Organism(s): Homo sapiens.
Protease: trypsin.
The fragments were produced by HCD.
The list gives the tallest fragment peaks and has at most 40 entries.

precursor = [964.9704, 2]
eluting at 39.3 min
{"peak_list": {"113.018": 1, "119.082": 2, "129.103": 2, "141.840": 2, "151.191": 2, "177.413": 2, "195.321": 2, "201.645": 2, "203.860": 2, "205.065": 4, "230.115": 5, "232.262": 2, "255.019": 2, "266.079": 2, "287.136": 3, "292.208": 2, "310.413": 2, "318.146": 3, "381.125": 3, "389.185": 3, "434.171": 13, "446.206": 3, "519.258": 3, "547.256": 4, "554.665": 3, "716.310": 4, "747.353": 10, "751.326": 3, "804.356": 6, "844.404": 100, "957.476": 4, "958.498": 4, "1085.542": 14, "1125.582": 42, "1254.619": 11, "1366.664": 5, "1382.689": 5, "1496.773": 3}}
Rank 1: TQGM[Oxidation]IQEPALPPGWEMK
Conf.: near certain, 99%
Molecular formula: C85H133N21O26S2; Calculated mass: 1927.9172 Da; Organism: Homo sapiens; Precursor neutral mass: 1927.926 Da
Fragment matches:
129.103 → y1-H2O
205.065 → internal-GM[Oxidation]
230.115 → b2
287.136 → b3
389.185 → y3-H2O
434.171 → b4
446.206 → internal-QGM[Oxidation]I
519.258 → a5
547.256 → b5
747.353 → y6
804.356 → b7
844.404 → y7
1085.542 → b10
1125.582 → y10
1254.619 → y11
1382.689 → y12